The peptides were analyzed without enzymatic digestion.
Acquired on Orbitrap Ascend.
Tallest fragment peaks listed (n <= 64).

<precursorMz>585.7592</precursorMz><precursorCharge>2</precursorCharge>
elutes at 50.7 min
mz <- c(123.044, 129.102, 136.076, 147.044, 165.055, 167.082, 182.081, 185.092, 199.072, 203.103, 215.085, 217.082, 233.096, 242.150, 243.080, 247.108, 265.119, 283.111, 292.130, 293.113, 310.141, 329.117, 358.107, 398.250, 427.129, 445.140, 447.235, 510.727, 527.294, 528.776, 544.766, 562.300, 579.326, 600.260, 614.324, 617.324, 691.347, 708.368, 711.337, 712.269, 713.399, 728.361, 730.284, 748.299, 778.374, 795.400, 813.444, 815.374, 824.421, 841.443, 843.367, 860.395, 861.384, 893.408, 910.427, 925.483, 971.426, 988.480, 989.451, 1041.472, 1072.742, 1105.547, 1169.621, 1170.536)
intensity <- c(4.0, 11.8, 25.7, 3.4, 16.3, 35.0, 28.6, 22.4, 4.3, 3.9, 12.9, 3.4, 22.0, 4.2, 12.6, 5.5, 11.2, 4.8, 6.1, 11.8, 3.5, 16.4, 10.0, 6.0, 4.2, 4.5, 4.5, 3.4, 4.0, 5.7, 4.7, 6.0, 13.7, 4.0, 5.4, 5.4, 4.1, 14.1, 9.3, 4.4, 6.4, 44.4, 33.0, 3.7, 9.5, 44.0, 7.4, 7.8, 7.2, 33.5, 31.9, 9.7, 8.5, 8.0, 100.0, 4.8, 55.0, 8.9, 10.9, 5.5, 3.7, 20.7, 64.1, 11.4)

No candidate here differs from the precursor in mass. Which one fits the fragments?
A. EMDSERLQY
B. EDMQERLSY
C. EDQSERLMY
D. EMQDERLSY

A
How many b and y ions match? 9 for A, 4 for B, 4 for C and 4 for D.

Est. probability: 99%
Peak assignments: 136.076 = imm(Y), 182.081 = y1, 199.072 = internal SE-H2O, 217.082 = internal SE, 233.096 = a2, 242.150 = internal LQ, 243.080 = b2-H2O, 292.130 = y2-H2O, 293.113 = y2-NH3, 310.141 = y2, 358.107 = b3-H2O, 398.250 = internal RLQ, 445.140 = b4-H2O, 527.294 = internal ERLQ, 562.300 = y4-NH3, 579.326 = y4, 691.347 = y5-NH3, 708.368 = y5, 730.284 = b6-H2O, 748.299 = b6, 778.374 = y6-NH3, 795.400 = y6, 843.367 = b7-H2O, 861.384 = b7, 893.408 = y7-NH3, 910.427 = y7, 971.426 = b8-H2O, 1041.472 = y8